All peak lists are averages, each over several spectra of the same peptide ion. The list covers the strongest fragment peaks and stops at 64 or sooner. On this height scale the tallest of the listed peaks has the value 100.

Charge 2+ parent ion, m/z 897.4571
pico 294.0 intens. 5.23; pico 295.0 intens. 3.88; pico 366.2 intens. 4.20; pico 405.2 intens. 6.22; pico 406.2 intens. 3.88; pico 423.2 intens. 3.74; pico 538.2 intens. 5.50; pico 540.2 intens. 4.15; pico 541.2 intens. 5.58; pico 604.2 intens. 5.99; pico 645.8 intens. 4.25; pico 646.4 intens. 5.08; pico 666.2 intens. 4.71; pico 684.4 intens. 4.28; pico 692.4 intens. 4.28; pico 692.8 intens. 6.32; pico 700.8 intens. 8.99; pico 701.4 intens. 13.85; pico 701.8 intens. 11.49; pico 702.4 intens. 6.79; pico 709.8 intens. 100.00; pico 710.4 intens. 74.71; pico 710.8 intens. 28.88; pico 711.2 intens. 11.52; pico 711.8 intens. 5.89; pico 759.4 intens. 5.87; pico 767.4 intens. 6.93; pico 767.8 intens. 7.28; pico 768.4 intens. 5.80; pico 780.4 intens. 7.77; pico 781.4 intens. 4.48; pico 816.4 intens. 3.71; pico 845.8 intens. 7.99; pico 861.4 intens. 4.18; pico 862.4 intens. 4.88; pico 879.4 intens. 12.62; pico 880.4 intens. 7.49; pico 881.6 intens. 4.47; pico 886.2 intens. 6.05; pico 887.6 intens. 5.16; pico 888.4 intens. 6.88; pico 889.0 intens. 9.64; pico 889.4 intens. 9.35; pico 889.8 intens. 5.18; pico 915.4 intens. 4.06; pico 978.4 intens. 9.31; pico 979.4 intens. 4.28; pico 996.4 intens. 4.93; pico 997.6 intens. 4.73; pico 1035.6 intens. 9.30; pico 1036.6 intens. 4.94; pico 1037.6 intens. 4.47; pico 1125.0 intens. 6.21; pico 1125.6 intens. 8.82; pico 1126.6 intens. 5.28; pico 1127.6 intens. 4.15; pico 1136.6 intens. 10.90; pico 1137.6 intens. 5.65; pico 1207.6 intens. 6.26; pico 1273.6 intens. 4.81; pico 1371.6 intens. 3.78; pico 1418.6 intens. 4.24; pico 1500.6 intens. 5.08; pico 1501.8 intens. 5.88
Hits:
* LFDPNATGVVNKDEFK: 0.99
Modifications: none
Theoretical neutral mass: 1792.8996 Da
Intensity explained: 46%
Backbone bonds with an ion: 12 of 15
Peak labels:
405.2  y3-H2O
423.2  y3
538.2  y4
666.2  y5
700.8  y13-H2O++
709.8  y13++
759.4  b7
767.4  y14++
780.4  y6
781.4  y6 iso1
816.4  b8
861.4  y7-H2O
862.4  y7-NH3
879.4  y7
880.4  y7 iso1
888.4  precursor-H2O++
889.4  precursor-NH3++
915.4  b9
978.4  y8
979.4  y8 iso1
1035.6  y9
1036.6  y9 iso1
1136.6  y10
1137.6  y10 iso1
1207.6  y11
1371.6  b13
1500.6  b14

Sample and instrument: Source organism: Danio rerio. Fragmentation was carried out by CID. Fragment masses are of low resolution, good to about 0.5 m/z.